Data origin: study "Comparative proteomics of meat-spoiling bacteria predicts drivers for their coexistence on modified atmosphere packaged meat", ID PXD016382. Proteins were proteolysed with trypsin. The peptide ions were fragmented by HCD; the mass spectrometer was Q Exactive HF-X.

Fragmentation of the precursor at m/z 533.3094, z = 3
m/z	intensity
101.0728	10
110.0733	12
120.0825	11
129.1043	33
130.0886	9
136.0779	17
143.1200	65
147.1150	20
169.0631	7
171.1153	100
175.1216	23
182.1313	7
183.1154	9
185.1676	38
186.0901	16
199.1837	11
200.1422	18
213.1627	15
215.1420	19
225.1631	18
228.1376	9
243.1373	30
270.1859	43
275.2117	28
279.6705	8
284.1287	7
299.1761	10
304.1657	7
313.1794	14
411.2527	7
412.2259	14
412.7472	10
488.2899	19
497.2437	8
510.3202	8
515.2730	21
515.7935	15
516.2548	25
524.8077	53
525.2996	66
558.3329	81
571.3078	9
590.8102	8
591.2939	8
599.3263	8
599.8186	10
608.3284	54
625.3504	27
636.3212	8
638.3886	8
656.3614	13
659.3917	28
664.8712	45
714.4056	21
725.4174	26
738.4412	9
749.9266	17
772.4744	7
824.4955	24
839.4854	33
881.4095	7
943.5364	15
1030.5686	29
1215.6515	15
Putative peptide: VAVIGQSGNLTPADKK
Estimated probability: 99%
PTMs: none
Chemical formula: C69H120N20O23
Theoretical neutral mass: 1596.8835 Da
Share of listed intensity explained: 55%
Annotation: 147.1150 = y1 | 275.2117 = y2 | 558.3329 = y5 | 279.6705 = y5^2 | 772.4744 = y7 | 943.5364 = y9 | 1030.5686 = y10 | 1215.6515 = y12 | 608.3284 = y12^2 | 664.8712 = y13^2 | 714.4056 = y14^2 | 749.9266 = y15^2 | 171.1153 = b2 | 270.1859 = b3 | 129.1043 = y1-18 | 130.0886 = y1-17 | 571.3078 = y11-17^2 | 599.3263 = y12-18^2 | 599.8186 = y12-17^2 | 656.3614 = y13-17^2 | 143.1200 = a2 | 185.1676 = internal VI-28 | 186.0901 = internal GQ | 213.1627 = internal VI | 215.1420 = internal LT | 284.1287 = internal PAD | 299.1761 = internal IGQ | 412.2259 = internal PADK | 101.0728 = immonium Q
Likely interfering peptide: QVTIHALER, charge 2, m/z 533.81; its peaks: 175.1216 = y1 | 228.1376 = b2 | 304.1657 = y2 | 488.2899 = y4 | 625.3504 = y5 | 738.4412 = y6 | 839.4854 = y7